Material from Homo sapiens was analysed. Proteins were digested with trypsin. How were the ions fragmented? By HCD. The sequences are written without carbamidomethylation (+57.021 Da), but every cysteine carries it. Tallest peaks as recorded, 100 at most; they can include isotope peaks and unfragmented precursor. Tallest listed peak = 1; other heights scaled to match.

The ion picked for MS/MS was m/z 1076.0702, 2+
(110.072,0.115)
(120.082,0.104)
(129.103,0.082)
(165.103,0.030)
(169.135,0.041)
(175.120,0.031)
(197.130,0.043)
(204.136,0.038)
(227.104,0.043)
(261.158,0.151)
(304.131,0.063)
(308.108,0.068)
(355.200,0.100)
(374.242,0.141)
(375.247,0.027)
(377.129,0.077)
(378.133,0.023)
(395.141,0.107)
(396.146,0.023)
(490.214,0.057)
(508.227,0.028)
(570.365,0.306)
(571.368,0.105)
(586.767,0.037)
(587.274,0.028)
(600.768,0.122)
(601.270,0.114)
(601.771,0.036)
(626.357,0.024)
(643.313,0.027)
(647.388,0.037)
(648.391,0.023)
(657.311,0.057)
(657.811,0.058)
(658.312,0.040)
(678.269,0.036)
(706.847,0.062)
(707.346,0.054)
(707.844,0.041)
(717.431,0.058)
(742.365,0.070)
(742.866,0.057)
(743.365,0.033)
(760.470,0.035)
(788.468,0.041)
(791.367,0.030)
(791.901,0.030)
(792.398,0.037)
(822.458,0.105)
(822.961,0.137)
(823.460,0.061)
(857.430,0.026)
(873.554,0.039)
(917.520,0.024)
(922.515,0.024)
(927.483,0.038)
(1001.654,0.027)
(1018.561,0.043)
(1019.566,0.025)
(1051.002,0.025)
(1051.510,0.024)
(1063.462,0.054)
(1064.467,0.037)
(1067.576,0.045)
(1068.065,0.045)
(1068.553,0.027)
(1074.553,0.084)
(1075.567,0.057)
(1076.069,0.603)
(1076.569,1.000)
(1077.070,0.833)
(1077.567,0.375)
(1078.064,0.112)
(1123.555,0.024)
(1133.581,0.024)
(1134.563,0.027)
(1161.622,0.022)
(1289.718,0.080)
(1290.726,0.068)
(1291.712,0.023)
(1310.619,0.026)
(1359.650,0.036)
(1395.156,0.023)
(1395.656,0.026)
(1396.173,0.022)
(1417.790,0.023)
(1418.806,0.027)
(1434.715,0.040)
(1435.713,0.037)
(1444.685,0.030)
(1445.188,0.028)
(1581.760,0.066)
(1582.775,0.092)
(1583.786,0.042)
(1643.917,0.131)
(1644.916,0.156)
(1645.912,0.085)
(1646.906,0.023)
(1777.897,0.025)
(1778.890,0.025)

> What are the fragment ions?
204.136 [y2 +GK]; 261.158 [y3 +G]; 374.242 [y4 +L]; 570.365 [y6 +PV]; 717.431 [y7 +F]; 788.468 [y8 +A]; 917.520 [y9 +E]; 1018.561 [y10 +T]; 1289.718 [y13 +GTL]; 1643.917 [y16 +PEK]; 822.458 [y16++]; 922.515 [y18++ +SL]; 308.108 [b2 +FC]; 395.141 [b3 +S]; 508.227 [b4 +L]; 1133.581 [b10]; 1434.715 [b13 +TEA]; 1581.760 [b14 +F]; 1777.897 [b16 +PV]; 129.103 [y1-H2O]; 377.129 [b3-H2O]; 490.214 [b4-H2O]; 1076.069 [precursor++]; 169.135 [internal PV-CO]; 197.130 [internal PV]; 227.104 [internal PE]; 355.200 [internal PEK]; 626.357 [internal PEKGTL]; 120.082 [imm(F)]; 375.247 [y4 M+1]; 378.133 [b3-H2O M+1]; 396.146 [b3 M+1]; 571.368 [y6 M+1]; 822.961 [y16++ M+1]; 823.460 [y16++ M+2]; 1019.566 [y10 M+1]; 1076.569 [precursor++ M+1]; 1077.070 [precursor++ M+2]; 1077.567 [precursor++ M+3]; 1290.726 [y13 M+1]; 1435.713 [b13 M+1]; 1582.775 [b14 M+1]; 1583.786 [b14 M+2]; 1644.916 [y16 M+1]; 1645.912 [y16 M+2]; 1646.906 [y16 M+3]; 1778.890 [b16 M+1]

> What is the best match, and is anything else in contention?
FCSLPEKGTLTEAFPVLGGK
Chance of being right: 0.99

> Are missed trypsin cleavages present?
Yes: after K7 (1 in all).

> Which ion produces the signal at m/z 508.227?
The peak at m/z 508.227 belongs to b4, i.e. the first 4 residues (FCSL), charge 1+.